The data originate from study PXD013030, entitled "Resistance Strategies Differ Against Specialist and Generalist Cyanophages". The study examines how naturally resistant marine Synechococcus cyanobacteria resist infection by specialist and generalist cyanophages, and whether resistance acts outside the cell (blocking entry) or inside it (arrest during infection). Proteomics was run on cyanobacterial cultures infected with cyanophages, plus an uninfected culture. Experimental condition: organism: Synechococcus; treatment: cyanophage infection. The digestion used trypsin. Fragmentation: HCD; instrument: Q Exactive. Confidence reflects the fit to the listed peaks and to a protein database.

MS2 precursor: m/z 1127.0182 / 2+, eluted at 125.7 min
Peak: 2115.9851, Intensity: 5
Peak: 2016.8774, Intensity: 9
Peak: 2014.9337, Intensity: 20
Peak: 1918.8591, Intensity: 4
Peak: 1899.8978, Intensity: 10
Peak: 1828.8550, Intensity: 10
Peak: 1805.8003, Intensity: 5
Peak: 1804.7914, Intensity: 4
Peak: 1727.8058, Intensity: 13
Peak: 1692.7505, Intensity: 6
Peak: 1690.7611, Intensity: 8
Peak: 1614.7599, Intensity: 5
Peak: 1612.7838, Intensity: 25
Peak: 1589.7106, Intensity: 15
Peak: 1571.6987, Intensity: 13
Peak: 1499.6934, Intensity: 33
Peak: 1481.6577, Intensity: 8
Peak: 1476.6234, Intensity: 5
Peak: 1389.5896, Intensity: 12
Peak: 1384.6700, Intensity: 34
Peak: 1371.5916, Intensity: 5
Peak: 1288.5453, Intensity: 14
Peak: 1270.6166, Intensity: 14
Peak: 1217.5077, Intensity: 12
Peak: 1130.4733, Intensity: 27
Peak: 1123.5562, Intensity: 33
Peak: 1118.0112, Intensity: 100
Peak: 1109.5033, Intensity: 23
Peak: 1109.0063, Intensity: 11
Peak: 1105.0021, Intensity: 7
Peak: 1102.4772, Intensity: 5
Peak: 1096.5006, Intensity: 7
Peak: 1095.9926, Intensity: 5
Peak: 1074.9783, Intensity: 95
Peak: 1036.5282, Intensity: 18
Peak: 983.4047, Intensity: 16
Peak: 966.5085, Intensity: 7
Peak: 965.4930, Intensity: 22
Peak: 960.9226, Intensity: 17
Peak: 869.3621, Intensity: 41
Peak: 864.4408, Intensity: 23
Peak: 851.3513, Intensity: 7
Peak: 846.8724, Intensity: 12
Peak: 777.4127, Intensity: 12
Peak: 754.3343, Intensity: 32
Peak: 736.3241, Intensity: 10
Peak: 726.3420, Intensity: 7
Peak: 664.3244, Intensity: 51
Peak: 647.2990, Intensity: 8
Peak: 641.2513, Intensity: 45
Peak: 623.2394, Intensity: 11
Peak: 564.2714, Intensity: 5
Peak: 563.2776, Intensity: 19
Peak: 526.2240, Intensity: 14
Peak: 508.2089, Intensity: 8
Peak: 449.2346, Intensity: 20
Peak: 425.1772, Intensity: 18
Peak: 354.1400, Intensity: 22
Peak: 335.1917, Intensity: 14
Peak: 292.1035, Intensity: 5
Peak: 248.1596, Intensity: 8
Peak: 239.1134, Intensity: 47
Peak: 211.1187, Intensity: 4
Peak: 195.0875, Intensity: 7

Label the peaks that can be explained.
y2 +TK 248.1596; y3 +S 335.1917; y4 +N 449.2346; y5 +N 563.2776; y6 +T 664.3244; y7 +I 777.4127; y8 +S 864.4408; y9 +T 965.4930; y10 +A 1036.5282; y11 +S 1123.5562; y12 +F 1270.6166; y13 +N 1384.6700; y14 +D 1499.6934; y15 +I 1612.7838; y16 +D 1727.8058; y17 +T 1828.8550; y18 +A 1899.8978; y19 +D 2014.9337; b2 +HT 239.1134; b3 +D 354.1400; b4 +A 425.1772; b5 +T 526.2240; b6 +D 641.2513; b7 +I 754.3343; b8 +D 869.3621; b9 +N 983.4047; b10 +F 1130.4733; b11 +S 1217.5077; b12 +A 1288.5453; b13 +T 1389.5896; b14 +S 1476.6234; b15 +I 1589.7106; b16 +T 1690.7611; b17 +N 1804.7914; y6-NH3 647.2990; b5-H2O 508.2089; b6-H2O 623.2394; b7-H2O 736.3241; b8-H2O 851.3513; b13-H2O 1371.5916; b15-H2O 1571.6987; a2 211.1187; a7 726.3420; a10 1102.4772; p-H2O^2 1118.0112; b17+i 1805.8003

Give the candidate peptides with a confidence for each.
HTDATDIDNFSATSITNNSTK
ID confidence: near certain